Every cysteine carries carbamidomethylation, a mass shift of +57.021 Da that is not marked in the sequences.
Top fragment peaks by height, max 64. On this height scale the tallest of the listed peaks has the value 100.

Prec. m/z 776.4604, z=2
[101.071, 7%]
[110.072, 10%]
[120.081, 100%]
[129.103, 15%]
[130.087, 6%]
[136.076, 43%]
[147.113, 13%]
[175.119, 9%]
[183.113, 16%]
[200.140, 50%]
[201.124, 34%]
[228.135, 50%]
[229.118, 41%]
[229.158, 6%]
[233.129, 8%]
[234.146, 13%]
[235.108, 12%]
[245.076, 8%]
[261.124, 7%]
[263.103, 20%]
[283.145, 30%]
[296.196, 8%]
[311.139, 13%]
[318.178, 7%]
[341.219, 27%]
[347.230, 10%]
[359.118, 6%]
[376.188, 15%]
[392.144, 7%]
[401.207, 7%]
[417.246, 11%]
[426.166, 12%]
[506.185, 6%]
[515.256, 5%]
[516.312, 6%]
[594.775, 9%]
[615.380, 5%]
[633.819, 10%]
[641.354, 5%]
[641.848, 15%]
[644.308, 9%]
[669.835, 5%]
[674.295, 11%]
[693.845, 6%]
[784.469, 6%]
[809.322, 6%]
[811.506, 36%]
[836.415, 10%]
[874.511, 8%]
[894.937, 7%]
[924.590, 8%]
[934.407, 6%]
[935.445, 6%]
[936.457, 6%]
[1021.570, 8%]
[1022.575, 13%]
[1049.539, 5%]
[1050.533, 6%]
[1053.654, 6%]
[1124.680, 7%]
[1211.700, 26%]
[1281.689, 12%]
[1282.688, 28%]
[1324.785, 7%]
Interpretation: NLISAELPVVVVNGK
Confidence in the match: 99%
Next best: none found
Formula: C70H122N18O21
Error: +2.0 ppm
Explained intensity: 30%
Bond coverage: 9 of 14
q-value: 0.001
Precursor neutral mass: 1550.906 Da
Termini: one end was not made by the enzyme
Residues the ladder does not order: N1-L2, S4-E6, P8-V9, N13-G14
Assignments: 147.11 is y1 | 318.18 is y3 | 417.25 is y4 | 516.31 is y5 | 615.38 is y6 | 811.51 is y8 | 924.59 is y9 | 1211.70 is y12 | 1324.79 is y13 | 228.14 is b2 | 341.22 is b3 | 129.10 is y1-18 | 130.09 is y1-17 | 200.14 is a2 | 296.20 is internal PVV | 401.21 is internal ISAE

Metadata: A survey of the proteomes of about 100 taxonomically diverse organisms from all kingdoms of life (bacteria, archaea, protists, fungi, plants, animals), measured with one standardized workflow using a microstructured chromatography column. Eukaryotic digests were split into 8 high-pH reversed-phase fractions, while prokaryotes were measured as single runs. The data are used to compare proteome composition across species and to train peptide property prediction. Recorded for this sample: organism: Gallus gallus; fraction: high-pH fraction 7. Digestion was done with trypsin. Fragmentation by HCD; spectra measured on Q Exactive.